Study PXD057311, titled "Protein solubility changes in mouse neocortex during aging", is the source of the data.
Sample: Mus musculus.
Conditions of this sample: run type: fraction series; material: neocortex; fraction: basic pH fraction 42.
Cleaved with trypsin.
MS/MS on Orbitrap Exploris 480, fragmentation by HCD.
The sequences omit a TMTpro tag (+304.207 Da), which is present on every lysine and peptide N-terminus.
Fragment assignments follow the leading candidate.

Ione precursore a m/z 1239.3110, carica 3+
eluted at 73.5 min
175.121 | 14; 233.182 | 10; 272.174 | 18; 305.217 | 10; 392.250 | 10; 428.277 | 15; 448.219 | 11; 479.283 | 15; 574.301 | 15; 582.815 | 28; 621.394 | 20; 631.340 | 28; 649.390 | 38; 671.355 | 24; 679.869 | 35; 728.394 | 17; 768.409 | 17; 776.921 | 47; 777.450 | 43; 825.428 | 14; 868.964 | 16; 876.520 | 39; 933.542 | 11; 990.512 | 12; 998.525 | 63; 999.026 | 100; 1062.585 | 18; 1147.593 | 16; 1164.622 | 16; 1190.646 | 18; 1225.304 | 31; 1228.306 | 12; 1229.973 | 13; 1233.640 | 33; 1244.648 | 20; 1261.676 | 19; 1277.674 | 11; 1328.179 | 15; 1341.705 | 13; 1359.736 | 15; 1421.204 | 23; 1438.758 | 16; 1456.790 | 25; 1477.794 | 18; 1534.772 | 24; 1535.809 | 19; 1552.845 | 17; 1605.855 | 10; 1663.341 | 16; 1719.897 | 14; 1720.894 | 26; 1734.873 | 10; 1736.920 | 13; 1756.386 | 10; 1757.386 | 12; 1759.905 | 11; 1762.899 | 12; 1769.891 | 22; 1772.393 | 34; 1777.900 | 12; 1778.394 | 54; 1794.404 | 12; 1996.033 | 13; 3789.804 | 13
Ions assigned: 175.121 y1+ +R, 272.174 y2+ +P, 428.277 y3+ +R, 1164.622 y10+, 582.815 y10++, 1261.676 y11+ +P, 631.340 y11++, 679.869 y12++ +P, 728.394 y13++ +P, 1552.845 y14+ +P, 776.921 y14++, 1736.920 y16+ +PS, 868.964 y16++, 1996.033 y19+ +SAT, 998.525 y19++, 392.250 b1+ +S, 479.283 b2+ +S, 649.390 b4+ +GI, 777.450 b5+ +Q, 876.520 b6+ +V, 933.542 b7+ +G, 1062.585 b8+ +E, 1190.646 b9+ +Q, 1277.674 b10+ +S, 1477.794 b12+ +TV, 1605.855 b13+ +Q, 1720.894 b14+ +D, 825.428 y7-NH3+, 1147.593 y10-NH3+, 574.301 y10-NH3++, 1244.648 y11-NH3+, 1341.705 y12-NH3+, 671.355 y12-NH3++, 1438.758 y13-NH3+, 1535.809 y14-NH3+, 768.409 y14-NH3++, 1719.897 y16-NH3+, 1762.899 b32-NH3++, 621.394 a4+, 1233.640 prec-NH3+++, 305.217 whole tag, 999.026 y19++ M+1
Peptide: SSGIQVGEQSTVQDSATPSPPPPPPQPSTERPR [firm]
Explained intensity: 71% | Cleavages seen: 21 of 32 | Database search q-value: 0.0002 | Species: Mus musculus